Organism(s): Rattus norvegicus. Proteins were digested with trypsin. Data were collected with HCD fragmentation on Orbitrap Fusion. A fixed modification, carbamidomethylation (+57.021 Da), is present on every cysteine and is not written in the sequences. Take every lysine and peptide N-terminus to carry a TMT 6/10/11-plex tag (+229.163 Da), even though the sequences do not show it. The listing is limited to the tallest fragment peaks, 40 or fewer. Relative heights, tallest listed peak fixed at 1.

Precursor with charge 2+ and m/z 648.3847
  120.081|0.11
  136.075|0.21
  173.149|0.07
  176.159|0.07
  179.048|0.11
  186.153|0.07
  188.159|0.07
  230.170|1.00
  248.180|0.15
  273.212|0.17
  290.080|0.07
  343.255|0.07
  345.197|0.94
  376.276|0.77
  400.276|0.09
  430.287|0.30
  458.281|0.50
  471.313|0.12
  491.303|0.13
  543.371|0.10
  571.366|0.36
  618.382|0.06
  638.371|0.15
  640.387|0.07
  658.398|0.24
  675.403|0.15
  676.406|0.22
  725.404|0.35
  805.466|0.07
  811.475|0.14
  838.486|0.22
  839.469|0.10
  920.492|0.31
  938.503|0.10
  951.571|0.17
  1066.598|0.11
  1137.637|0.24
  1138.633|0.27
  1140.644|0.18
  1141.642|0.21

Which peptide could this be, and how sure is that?
DILSFDK, secure

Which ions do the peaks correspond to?
376.276 = y1, 491.303 = y2, 638.371 = y3, 725.404 = y4, 838.486 = y5, 951.571 = y6, 345.197 = b1, 458.281 = b2, 571.366 = b3, 658.398 = b4, 805.466 = b5, 920.492 = b6, 640.387 = b4-H2O, 430.287 = a2, 543.371 = a3, 120.081 = immonium F, 230.170 = tag ion